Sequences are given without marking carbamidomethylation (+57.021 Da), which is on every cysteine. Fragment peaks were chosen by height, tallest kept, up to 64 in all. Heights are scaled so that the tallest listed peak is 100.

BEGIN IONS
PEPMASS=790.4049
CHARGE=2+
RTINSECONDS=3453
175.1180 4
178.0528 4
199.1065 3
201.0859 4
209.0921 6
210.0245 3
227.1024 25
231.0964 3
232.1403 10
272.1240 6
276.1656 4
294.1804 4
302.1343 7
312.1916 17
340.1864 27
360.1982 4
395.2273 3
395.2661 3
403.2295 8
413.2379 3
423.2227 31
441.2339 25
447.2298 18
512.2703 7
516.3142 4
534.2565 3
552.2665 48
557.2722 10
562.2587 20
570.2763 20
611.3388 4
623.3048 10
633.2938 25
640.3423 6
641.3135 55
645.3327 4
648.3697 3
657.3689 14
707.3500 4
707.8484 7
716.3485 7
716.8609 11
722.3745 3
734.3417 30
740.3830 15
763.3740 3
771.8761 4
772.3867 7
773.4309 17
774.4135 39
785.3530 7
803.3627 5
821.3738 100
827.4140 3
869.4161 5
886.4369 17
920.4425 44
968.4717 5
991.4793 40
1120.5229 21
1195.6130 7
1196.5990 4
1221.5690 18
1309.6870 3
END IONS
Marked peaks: 175.1180 [y1 +R], 276.1656 [y2 +T], 657.3689 [y6], 772.3867 [y7 +D], 886.4369 [y8 +N], 1195.6130 [y11 +D(-18.01)IV], 201.0859 [b2 +EA], 272.1240 [b3 +A], 640.3423 [y6-NH3], 869.4161 [y8-NH3], 968.4717 [y9-NH3]
Hits:
1. EAALD(-18.01)IVNDPNGITR: 40%
Measured neutral mass: 1578.795 Da

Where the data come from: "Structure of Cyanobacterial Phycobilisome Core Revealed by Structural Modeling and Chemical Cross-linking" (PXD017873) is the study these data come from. The sample derives from Synechocystis sp. PCC 6803 substr. GT-S. The sample: treatment: BS3 chemical cross-linking. The protease here was trypsin. These spectra were measured on Q Exactive HF.